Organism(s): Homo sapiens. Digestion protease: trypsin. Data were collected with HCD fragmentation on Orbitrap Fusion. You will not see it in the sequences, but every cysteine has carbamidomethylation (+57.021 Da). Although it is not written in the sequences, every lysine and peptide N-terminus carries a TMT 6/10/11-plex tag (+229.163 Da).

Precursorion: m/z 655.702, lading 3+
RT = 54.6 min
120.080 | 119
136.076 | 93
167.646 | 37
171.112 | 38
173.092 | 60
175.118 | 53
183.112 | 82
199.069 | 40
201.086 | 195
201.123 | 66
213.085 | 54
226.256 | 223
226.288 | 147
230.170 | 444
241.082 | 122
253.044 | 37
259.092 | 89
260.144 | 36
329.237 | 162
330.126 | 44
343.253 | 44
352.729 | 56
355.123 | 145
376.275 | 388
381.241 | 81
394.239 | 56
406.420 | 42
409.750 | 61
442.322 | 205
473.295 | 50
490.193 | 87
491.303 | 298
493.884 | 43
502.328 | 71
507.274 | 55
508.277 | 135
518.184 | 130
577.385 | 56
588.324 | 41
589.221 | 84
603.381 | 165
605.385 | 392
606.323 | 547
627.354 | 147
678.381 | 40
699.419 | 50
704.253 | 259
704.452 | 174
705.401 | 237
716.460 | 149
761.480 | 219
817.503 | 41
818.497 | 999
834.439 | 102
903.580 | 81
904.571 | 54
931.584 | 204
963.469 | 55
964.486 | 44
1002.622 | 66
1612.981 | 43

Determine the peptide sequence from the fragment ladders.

The precursor at m/z 655.702 with charge 3+ has a neutral mass of 1964.084 Da.

y series from the C-terminal end, starting value H2O + H+ (19.018):
y1 376.275: +357.257 = K(+229.16)
y2 491.303: +115.028 = D
y3 606.323: +115.020 = D
y4 705.401: +99.078 = V
y5 834.439: +129.038 = E
y6 963.469: +129.030 = E
From the last y ion to the whole peptide (MH+): 1001.62 = an unresolved gap

The b ions, taken from the N-terminus, build up from a proton (1.007):
b1 329.237: +328.230 = V with the terminal +229.16
b2 442.322: +113.085 = L/I
b3 605.385: +163.063 = Y
b4 704.452: +99.067 = V
b5 761.480: +57.028 = G
b6 818.497: +57.017 = G
b7 931.584: +113.087 = L/I
b8 1002.622: +71.038 = A

matched_peptide = VLYVGGLAEEVDDK; calculated_mass = 1964.087 Da. The mass differences alone cannot distinguish L from I.

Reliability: 0.99
Fragment ions: 136.076 -> immonium Y | 171.112 -> int GL | 173.092 -> int AE-CO | 201.086 -> int AE | 230.170 -> tag ion | 241.082 -> int EE-H2O | 259.092 -> int EE | 329.237 -> b(1) | 330.126 -> int AEE | 376.275 -> y(1) | 442.322 -> b(2) | 473.295 -> y(2)-H2O | 491.303 -> y(2) | 577.385 -> a(3) | 588.324 -> y(3)-H2O | 605.385 -> b(3) | 606.323 -> y(3) | 704.452 -> b(4) | 705.401 -> y(4) | 761.480 -> b(5) | 818.497 -> b(6) | 834.439 -> y(5) | 903.580 -> a(7) | 931.584 -> b(7) | 963.469 -> y(6) | 1002.622 -> b(8)